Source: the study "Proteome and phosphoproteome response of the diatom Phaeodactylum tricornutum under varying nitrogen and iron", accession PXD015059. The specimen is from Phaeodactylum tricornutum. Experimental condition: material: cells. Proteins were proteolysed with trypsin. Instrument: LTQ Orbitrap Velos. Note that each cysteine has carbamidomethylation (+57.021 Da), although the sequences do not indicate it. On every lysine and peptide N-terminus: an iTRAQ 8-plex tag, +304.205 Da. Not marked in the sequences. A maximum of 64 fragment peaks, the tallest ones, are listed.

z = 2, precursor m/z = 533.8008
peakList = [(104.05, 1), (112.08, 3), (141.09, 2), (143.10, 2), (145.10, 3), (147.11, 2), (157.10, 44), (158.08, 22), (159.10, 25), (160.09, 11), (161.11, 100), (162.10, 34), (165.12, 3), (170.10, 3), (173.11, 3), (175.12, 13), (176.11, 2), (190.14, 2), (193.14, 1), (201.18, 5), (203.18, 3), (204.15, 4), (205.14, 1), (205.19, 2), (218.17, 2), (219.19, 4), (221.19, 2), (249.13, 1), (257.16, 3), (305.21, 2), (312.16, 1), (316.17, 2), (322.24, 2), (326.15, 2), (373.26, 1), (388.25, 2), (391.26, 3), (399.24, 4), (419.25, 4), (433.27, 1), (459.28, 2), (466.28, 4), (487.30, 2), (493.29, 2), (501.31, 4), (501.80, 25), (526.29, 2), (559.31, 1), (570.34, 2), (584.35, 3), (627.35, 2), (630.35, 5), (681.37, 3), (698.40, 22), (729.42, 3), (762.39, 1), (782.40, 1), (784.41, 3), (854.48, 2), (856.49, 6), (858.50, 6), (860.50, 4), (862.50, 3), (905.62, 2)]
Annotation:
y1	175.12
y3	373.26
y5	501.31
b1	419.25
y2-17	257.16
y6-64	584.35
b4-64	630.35
b5-64	729.42
a1	391.26
prec-64^2	501.80
immonium M	104.05
Rank 1: NM(ox)GAVVR
How sure: 90%
Alternative assignments: -
Molecular formula: C37[13C]7H79N14[15N]O13S; Intensity explained: 15%; Backbone bonds with an ion: 4 of 6; Protein's organism: Phaeodactylum tricornutum; Observed mass: 1065.587 Da; Residues the ladder does not order: G3-A4